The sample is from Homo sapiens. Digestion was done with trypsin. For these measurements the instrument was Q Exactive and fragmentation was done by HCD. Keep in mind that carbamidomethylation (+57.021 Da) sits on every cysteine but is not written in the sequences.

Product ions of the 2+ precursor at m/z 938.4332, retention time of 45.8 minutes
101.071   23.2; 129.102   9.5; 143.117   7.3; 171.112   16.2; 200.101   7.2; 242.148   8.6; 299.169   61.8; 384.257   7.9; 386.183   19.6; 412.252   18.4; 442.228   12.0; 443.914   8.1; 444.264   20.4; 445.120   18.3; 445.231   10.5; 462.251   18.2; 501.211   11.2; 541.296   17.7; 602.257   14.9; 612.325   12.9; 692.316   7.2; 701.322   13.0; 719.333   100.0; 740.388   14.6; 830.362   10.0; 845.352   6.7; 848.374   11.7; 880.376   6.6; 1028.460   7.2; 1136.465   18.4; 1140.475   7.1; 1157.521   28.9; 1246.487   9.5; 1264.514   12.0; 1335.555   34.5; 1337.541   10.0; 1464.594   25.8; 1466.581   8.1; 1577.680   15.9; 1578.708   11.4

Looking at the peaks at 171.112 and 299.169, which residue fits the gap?
Difference 128.057, in line with glutamine (Q) (residue mass 128.059).

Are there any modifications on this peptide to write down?
No, none.

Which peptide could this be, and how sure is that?
1) VAQLEAQCQEPCKDTV: very high

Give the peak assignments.
imm. Q 101.071, a2 143.117, b2 171.112, int(AQ) 200.101, int(QL) 242.148, b3 299.169, a4 384.257, int(PCK) 386.183, b4 412.252, int(AQLE) 442.228, y4-NH3 445.231, y4 462.251, int(PCKD) 501.211, b5 541.296, int(PCKDT) 602.257, b6 612.325, y6-H2O 701.322, y6 719.333, b7 740.388, y7-H2O 830.362, y7 848.374, y15-NH3^2 880.376, y9 1136.465, b10-NH3 1140.475, b10 1157.521, y10 1264.514, y11 1335.555, y12 1464.594, y13 1577.680

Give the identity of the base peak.
m/z 719.333 corresponds to y6, i.e. the last 6 residues (PCKDTV), charge 1+.

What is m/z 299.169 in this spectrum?
The ion observed at m/z 299.169 is b3. It represents the first 3 residues (VAQ), charge 1+.

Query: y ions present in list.
y4, y6, y7, y9, y10, y11, y12 and y13.